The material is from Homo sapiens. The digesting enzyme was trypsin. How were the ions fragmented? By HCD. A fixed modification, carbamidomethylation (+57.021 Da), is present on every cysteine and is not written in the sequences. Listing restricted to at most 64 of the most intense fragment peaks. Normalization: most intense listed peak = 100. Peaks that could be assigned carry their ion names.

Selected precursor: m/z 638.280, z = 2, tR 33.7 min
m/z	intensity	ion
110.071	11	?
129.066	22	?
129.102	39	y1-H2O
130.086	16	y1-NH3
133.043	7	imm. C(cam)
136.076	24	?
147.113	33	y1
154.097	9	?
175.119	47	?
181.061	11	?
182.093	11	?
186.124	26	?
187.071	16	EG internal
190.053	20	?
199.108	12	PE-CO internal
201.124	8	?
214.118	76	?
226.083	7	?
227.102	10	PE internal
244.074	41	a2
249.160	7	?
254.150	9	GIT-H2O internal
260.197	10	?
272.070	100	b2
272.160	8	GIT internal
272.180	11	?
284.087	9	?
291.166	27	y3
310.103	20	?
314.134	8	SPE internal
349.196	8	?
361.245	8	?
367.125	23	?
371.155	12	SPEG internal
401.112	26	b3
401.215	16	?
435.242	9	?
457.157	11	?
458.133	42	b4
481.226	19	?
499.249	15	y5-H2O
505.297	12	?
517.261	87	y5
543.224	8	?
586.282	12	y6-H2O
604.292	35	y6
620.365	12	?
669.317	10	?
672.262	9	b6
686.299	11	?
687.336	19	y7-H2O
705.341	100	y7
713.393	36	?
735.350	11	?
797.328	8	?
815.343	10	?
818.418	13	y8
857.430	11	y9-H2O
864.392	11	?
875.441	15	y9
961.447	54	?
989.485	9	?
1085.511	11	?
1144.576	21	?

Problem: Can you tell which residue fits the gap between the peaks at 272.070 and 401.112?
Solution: It works out to 129.042, which fits glutamate (E) (residue mass 129.043).

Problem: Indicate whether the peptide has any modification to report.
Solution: Yes. Present: cyclisation to pyroglutamate on the N-terminus.

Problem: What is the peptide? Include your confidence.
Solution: [-17.0265]-QCEGITSPEGSK
Estimated confidence: confident

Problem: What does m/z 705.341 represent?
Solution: m/z 705.341 represents y7, namely the last 7 residues (TSPEGSK), charge 1+.

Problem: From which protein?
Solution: Protein phosphatase methylesterase 1 (PPME1, Q9Y570), residues 237 to 248.